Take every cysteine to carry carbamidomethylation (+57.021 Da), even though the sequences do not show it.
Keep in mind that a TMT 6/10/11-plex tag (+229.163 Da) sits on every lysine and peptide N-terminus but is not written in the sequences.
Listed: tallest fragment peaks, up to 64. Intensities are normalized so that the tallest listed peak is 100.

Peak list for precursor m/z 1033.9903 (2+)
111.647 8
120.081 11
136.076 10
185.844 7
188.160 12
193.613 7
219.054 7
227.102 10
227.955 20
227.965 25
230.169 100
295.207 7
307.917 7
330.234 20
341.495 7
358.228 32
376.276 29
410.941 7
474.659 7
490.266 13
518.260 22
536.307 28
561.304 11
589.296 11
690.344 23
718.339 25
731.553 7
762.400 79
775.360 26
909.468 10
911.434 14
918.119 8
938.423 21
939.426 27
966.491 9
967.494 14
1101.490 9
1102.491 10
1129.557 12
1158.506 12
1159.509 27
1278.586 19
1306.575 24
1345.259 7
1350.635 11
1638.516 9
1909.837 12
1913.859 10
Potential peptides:
  QCAEGYYGFPECK (firm, 99%)
Modifications: only the fixed ones
Elemental formula: C86[13C]8H137N19[15N]2O27S2
Precursor error: +0.8 ppm
Share of listed intensity explained: 63%
Bond coverage: 11 of 12
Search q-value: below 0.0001
Measured neutral mass: 2065.966 Da
Order not shown by the fragments: P10-E11
Explained peaks:
- y1, 376.276
- y2, 536.307
- y4, 762.400
- y5, 909.468
- y6, 966.491
- y7, 1129.557
- b1, 358.228
- b2, 518.260
- b3, 589.296
- b4, 718.339
- b5, 775.360
- b6, 938.423
- b7, 1101.490
- b8, 1158.506
- a1, 330.234
- a2, 490.266
- a3, 561.304
- a4, 690.344
- PE internal, 227.102
- F immonium, 120.081
- Y immonium, 136.076
- tag ion, 230.169
- b7 iso1, 1102.491

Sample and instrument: The sample was sourced from Drosophila melanogaster. Sample conditions: material: embryos; time: 18-24 h after egg laying; extract: anti-HA immunoprecipitation; mixed conditions: BRWD3-HA IP and Oregon-R control IP, 3 replicates each. The digesting enzyme was trypsin. Which instrument and fragmentation? Orbitrap Fusion and HCD.